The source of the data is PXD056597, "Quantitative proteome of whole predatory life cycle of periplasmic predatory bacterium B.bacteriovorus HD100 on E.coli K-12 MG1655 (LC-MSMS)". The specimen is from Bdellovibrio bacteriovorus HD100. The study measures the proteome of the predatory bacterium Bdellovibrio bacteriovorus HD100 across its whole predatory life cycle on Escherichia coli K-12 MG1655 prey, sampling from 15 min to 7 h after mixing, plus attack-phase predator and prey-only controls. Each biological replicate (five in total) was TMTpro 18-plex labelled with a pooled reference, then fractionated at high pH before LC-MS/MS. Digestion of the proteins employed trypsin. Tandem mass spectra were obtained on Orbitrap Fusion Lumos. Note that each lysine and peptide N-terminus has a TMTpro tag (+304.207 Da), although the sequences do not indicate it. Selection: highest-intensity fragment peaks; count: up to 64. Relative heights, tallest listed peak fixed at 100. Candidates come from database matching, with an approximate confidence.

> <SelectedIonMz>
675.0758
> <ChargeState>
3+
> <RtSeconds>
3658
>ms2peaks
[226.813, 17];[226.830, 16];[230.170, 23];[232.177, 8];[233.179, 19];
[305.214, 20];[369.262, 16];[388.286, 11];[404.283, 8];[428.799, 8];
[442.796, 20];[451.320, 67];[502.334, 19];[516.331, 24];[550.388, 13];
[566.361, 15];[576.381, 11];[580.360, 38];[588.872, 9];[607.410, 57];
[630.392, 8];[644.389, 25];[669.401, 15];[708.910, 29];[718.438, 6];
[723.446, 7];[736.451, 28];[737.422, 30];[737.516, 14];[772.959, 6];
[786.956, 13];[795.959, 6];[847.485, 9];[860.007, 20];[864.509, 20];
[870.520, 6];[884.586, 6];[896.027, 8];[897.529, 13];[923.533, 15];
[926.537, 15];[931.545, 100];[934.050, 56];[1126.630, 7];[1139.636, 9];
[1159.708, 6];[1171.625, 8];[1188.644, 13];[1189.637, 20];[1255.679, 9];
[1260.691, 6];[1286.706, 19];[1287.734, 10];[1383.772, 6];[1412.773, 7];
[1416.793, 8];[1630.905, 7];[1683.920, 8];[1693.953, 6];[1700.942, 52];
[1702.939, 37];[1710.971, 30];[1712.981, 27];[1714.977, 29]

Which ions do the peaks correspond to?
| m/z | ion |
|---|---|
| 451.320 | y1 |
| 550.388 | y2 |
| 607.410 | y3 |
| 736.451 | y4 |
| 864.509 | y5 |
| 1139.636 | y7 |
| 1286.706 | y8 |
| 737.516 | b1 |
| 369.262 | b1++ |
| 884.586 | b2 |
| 442.796 | b2++ |
| 516.331 | b3++ |
| 1159.708 | b4 |
| 580.360 | b4++ |
| 644.389 | b5++ |
| 708.910 | b6++ |
| 737.422 | b7++ |
| 786.956 | b8++ |
| 718.438 | y4-H2O |
| 847.485 | y5-NH3 |
| 669.401 | precursor-NH3+++ |
| 305.214 | cleaved tag |

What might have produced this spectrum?
KFFQQEGVK, almost certain, 99%

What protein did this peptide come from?
ABC-type organic solvent resistance transport system substrate-bindin protein (Bd3803, Q6MGW6), residues 246 to 254.

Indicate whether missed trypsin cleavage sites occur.
Cleavage did not occur after K1; the total is 1.

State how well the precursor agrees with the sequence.
The calculated m/z equals 675.0767; accordingly, the error equals -1.4 ppm.

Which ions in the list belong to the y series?
y1, y2, y3, y4, y5, y7 and y8.